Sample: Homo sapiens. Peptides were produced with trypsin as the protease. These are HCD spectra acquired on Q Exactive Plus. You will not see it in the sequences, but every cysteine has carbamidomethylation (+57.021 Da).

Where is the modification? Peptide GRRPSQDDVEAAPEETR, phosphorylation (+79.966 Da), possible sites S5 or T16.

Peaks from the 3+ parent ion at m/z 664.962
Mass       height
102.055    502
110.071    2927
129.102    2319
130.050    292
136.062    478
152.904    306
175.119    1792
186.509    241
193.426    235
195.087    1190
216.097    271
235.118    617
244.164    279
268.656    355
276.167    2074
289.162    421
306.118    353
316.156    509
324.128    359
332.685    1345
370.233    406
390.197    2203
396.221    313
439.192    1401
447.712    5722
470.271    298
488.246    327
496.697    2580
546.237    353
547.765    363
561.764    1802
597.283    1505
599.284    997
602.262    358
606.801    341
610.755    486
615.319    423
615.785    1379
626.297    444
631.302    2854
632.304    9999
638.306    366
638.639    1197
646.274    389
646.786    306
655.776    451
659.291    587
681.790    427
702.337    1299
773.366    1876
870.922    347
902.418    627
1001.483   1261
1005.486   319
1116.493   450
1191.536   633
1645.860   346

The site is S5, that is, GRRPS[Phospho]QDDVEAAPEETR. S5 fits y2 at 276.167, b8²⁺ at 496.697 and y5 at 631.302; the alternative, T16, fails to.

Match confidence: near certain
Identified fragments: 102.055 is imm. E; 175.119 is y1; 268.656 is b5-H3PO4²⁺; 276.167 is y2; 316.156 is y5²⁺; 332.685 is b6-H3PO4²⁺; 370.233 is b3; 390.197 is b7-H3PO4²⁺; 439.192 is b7²⁺; 447.712 is b8-H3PO4²⁺; 496.697 is b8²⁺; 546.237 is b9²⁺; 561.764 is b10-H3PO4²⁺; 597.283 is b11-H3PO4²⁺; 610.755 is b10²⁺; 631.302 is y5; 632.304 is precursor-H3PO4³⁺; 646.274 is b11²⁺; 659.291 is precursor-NH3³⁺; 681.790 is b12²⁺; 702.337 is y6; 773.366 is y7; 902.418 is y8; 1001.483 is y9